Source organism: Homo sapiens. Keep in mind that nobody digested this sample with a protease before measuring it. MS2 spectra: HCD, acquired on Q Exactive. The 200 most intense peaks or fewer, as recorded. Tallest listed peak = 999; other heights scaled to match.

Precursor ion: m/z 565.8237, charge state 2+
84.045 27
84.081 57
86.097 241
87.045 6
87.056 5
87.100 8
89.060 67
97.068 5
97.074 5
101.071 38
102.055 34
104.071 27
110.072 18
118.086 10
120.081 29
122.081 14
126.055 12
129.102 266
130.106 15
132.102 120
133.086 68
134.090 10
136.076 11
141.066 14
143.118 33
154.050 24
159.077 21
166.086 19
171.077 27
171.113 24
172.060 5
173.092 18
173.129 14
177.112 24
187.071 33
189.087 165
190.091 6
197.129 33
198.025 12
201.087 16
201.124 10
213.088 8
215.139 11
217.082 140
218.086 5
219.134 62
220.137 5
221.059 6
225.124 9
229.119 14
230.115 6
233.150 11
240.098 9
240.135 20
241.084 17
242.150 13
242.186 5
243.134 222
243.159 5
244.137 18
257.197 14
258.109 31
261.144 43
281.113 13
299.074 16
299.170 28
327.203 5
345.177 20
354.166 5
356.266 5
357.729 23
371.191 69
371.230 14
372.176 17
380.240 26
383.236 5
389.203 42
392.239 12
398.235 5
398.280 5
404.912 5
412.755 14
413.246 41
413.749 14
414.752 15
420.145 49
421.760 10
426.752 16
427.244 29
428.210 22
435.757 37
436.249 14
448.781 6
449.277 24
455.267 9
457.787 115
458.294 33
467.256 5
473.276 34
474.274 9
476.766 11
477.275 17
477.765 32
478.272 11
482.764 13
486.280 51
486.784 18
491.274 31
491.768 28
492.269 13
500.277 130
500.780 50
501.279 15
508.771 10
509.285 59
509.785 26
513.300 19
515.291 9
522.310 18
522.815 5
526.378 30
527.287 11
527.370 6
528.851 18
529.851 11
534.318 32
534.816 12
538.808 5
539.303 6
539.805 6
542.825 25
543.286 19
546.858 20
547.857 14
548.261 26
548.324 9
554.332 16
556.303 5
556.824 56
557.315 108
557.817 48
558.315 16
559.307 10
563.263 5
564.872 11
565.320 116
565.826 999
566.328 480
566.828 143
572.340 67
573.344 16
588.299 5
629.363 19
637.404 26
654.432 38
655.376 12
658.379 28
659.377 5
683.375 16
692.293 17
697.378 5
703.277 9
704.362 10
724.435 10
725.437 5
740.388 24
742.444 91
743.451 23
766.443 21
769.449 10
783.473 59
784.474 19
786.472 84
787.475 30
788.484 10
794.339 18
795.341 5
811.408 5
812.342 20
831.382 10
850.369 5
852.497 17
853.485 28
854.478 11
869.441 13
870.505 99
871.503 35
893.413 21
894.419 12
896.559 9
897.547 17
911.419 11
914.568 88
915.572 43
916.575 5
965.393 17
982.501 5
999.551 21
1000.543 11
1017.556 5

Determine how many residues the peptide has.
10 residues.

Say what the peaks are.
84.05: Imm-E-18
84.08: Imm-K-17
86.10: Imm-L/I
87.10: Imm-L/I+i
101.07: Imm-Q
102.06: Imm-E
132.10: y1
143.12: internal GI-28
171.11: internal GI
189.09: a2
190.09: a2+i
217.08: b2
218.09: b2+i
230.12: internal QE-28
240.10: internal QE-18
242.15: internal IQ
243.13: y2-18
244.14: y2-18+i
257.20: internal KK
258.11: internal QE
261.14: y2
299.17: internal GIQ
345.18: b3
356.27: internal KKV
371.19: y3-18
372.18: y3-17
389.20: y3
398.28: internal KVGI
426.75: b8-18^2
427.24: b8-17^2
435.76: b8^2
448.78: y8-18^2
449.28: y8-17^2
457.79: y8^2
473.28: b4
491.27: b9-18^2
491.77: b9-17^2
492.27: b9-17^2+i
500.28: b9^2
500.78: b9^2+i
501.28: b9^2+2i
513.30: y9-18^2
522.31: y9^2
522.82: y9^2+i
554.33: b5-18
556.82: prec-18^2
557.32: prec-17^2
557.82: prec-17^2+i
558.32: prec-17^2+2i
559.31: y5
565.83: prec^2
566.33: prec^2+i
566.83: prec^2+2i
572.34: b5
573.34: b5+i
629.36: b6
658.38: y6
659.38: y6+i
724.44: b7-18
725.44: b7-18+i
742.44: b7
743.45: b7+i
769.45: y7-17
786.47: y7
787.48: y7+i
788.48: y7+2i
852.50: b8-18
853.49: b8-17
870.51: b8
871.50: b8+i
896.56: y8-18
897.55: y8-17
914.57: y8
915.57: y8+i
916.58: y8+2i
999.55: b9

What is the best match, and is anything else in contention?
SEKKVGIQEL
How sure: 0.99
Other possibilities: none in contention